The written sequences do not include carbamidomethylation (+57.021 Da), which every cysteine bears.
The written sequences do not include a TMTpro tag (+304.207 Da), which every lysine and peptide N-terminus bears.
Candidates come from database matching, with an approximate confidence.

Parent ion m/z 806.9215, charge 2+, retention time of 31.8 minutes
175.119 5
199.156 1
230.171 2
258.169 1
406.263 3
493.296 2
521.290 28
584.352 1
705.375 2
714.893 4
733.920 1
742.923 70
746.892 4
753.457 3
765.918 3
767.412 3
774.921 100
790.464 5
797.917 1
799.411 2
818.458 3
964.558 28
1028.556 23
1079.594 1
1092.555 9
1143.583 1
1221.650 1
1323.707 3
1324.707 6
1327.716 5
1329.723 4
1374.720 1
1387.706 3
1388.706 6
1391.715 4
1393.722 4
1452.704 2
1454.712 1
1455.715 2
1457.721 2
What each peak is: y1+ +R (175.119); y10+ (1092.555); b1+ +T (406.263); b2+ +D (521.290); b4+ +PS (705.375); b5+ +I (818.458); y6-CH4SO+ (584.352); y10-CH4SO+ (1028.556); y11-CH4SO+ (1143.583); b11-CH4SO+ (1374.720); a2+ (493.296); a5+ (790.464); precursor-CH4SO++ (774.921); precursor-H2O++ (797.917)
Leading candidate: TDPSIM(ox)GGM(ox)IVR, probability 90%
Monoisotopic mass: 1611.8285 Da
Precursor error: -0.0 ppm
Intensity explained: 52%
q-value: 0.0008
Source protein: ATP synthase peripheral stalk subunit OSCP, mitochondrial (Atp5po, Q9DB20)
Residues: 177-188
Protein's organism: Mus musculus
Order not shown by the fragments: P3-S4, M6-V11

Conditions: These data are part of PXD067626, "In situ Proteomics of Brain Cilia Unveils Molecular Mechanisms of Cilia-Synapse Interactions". In terms of species, the sample is from Mus musculus. Recorded for this sample: extract: streptavidin-enriched biotinylated proteins; fraction: fraction 6. The digest was prepared with trypsin. Fragmentation: HCD.